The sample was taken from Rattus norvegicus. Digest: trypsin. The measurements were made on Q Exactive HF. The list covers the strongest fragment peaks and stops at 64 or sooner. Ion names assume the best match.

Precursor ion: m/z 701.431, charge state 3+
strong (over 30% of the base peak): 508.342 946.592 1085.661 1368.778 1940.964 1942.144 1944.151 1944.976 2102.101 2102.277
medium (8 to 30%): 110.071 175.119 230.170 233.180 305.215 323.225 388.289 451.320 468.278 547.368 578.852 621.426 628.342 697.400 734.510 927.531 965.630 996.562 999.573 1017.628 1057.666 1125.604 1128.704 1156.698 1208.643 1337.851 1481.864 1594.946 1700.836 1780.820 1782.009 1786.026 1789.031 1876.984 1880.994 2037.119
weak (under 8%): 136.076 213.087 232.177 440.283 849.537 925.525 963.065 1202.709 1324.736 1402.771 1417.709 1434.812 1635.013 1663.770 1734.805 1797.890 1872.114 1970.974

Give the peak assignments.
  2102.277 prec
  1368.778 b7
  508.342 y2
  946.592 y6
  1085.661 b4
  1481.864 b8
  305.215 tag ion
  734.510 y4
  578.852 b5(2+)
  451.320 y1
  621.426 y3
  1128.704 a5
  1594.946 b9
  1057.666 a4
  1017.628 y7
  1156.698 b5
  468.278 b1
  1635.013 y10
  136.076 immonium Y
  1202.709 y9
  440.283 a1
  849.537 y5

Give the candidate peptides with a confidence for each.
[TMTpro]-YK[TMTpro]GQAPDLIGK[TMTpro] [0.99]